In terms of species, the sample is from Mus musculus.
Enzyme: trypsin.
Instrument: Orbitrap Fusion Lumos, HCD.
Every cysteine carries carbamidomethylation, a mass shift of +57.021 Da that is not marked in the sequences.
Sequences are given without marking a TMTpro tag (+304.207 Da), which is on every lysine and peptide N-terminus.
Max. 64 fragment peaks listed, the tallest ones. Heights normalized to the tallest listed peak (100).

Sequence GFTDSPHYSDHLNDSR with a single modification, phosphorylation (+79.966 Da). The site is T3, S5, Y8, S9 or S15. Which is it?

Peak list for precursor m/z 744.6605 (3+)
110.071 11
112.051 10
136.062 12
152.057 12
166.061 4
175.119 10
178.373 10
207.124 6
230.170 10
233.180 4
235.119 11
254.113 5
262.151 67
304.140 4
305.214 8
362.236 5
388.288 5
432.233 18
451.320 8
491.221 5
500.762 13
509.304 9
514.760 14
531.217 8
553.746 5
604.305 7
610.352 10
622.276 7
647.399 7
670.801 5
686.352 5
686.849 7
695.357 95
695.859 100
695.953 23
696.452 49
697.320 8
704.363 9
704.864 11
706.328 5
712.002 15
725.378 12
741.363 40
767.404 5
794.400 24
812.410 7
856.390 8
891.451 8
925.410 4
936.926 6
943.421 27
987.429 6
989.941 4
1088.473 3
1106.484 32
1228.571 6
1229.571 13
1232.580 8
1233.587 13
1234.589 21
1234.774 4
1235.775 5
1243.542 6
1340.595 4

The fragment evidence, b3 at 610.352 and b4 at 725.378, agrees with S5 but not with T3. The ions y10(2+) at 622.276, y9 at 1106.484 and y10 at 1243.542 fit S5 and not Y8. With the modification on S5 there is a fit to y10(2+) at 622.276, y8 at 943.421 and y9 at 1106.484; with it on S9 there is not. Assigned site S5: GFTDS[Phospho]PHYSDHLNDSR.

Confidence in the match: 0.99
Interpreted peaks: {"110.071": "immonium H", "175.119": "y1", "262.151": "y2", "305.214": "cleaved tag", "362.236": "b1", "491.221": "y4", "509.304": "b2", "514.760": "b7-H3PO4(2+)", "553.746": "y9(2+)", "604.305": "y5", "610.352": "b3", "622.276": "y10(2+)", "670.801": "y11(2+)", "697.320": "b10-H3PO4(2+)", "712.002": "precursor-H3PO4(3+)", "725.378": "b4", "741.363": "y6", "794.400": "b5-H3PO4", "856.390": "y7", "891.451": "b6-H3PO4", "925.410": "y8-H2O", "936.926": "b14-H3PO4(2+)", "943.421": "y8", "1088.473": "y9-H2O", "1106.484": "y9", "1243.542": "y10", "1340.595": "y11"}